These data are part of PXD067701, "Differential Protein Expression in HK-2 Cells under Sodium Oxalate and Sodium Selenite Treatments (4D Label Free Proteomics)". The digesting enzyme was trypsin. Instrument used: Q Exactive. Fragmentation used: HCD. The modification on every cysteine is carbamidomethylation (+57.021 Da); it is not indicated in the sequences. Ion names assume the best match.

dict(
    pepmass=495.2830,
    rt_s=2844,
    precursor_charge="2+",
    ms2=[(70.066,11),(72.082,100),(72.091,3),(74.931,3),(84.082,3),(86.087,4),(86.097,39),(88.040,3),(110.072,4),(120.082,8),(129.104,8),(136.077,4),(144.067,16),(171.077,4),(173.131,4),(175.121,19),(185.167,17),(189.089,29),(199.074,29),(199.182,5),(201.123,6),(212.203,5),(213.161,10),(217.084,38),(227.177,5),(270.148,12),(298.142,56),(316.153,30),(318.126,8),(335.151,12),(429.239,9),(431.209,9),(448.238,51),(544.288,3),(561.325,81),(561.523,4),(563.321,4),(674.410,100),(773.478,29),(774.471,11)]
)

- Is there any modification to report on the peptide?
  No.

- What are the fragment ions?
    175.12 y1
  335.15 y2
  448.24 y3
  561.33 y4
  674.41 y5
  773.48 y6
  217.08 b2
  316.15 b3
  429.24 b4
  318.13 y2-NH3
  431.21 y3-NH3
  199.07 b2-H2O
  298.14 b3-H2O
  88.04 a1
  189.09 a2
  173.13 int TV-CO
  185.17 int VL-CO
  199.18 int LI-CO
  201.12 int TV
  213.16 int VL
  227.18 int LI
  72.08 imm. V
  86.10 imm. L/I

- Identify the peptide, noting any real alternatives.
  1. DTVLILCR 0.99

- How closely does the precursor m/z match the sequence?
  The computed m/z is 495.2761; the error is therefore +14.0 ppm.

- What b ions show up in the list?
  b2, b3 and b4.

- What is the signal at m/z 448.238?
  You are looking at y3 at m/z 448.238, which corresponds to the last 3 residues (LCR), charge 1+.

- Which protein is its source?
  Calcyclin-binding protein (CACYBP, Q9HB71), residues 148 to 155.